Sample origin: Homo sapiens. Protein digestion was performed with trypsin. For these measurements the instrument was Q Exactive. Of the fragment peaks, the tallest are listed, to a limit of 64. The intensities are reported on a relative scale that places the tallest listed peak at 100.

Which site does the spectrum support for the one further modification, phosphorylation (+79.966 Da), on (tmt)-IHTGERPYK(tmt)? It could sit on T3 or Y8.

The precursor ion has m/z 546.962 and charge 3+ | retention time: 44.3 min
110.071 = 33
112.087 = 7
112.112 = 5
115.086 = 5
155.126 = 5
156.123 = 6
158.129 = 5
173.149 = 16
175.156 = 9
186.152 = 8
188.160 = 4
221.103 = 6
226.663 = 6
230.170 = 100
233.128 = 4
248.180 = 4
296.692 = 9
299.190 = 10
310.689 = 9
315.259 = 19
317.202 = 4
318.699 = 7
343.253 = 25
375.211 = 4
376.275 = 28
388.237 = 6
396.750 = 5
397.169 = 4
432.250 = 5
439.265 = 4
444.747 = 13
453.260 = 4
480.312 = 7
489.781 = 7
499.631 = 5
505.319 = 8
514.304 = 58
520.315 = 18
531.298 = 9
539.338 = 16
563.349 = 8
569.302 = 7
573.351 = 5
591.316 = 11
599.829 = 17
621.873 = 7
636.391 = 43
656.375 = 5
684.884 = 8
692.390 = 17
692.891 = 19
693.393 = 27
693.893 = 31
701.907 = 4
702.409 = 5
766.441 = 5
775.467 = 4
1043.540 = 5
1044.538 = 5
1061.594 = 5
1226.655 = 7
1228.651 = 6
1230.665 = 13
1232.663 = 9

The assignment to T3 agrees with y3^2 at 318.699, y2 at 539.338 and y3 at 636.391, while the assignment to Y8 does not. The position is T3, as in (tmt)-IHT(ph)GERPYK(tmt).

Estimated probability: 90%
Competing matches: (tmt)-LHT(ph)GERPYK(tmt) 10%
Assigned peaks (best match):
| m/z | ion |
|---|---|
| 376.28 | y1 +K(tmt) |
| 539.34 | y2 +Y |
| 636.39 | y3 +P |
| 318.70 | y3^2 |
| 396.75 | y4^2 +R |
| 489.78 | y6^2 +GE |
| 343.25 | b1 +(tmt)-I |
| 480.31 | b2 +H |
| 775.47 | y4-NH3 |
| 388.24 | y4-NH3^2 |
| 1061.59 | y7-H3PO4 |
| 531.30 | y7-H3PO4^2 |
| 599.83 | y8-H3PO4^2 |
| 563.35 | b3-H3PO4 |
| 310.69 | b4-H3PO4^2 |
| 375.21 | b5-H3PO4^2 |
| 453.26 | b6-H3PO4^2 |
| 315.26 | a1 |
| 514.30 | parent-H3PO4^3 |
| 110.07 | H immonium |
| 112.09 | R-NH3 immonium |
| 230.17 | cleaved tag |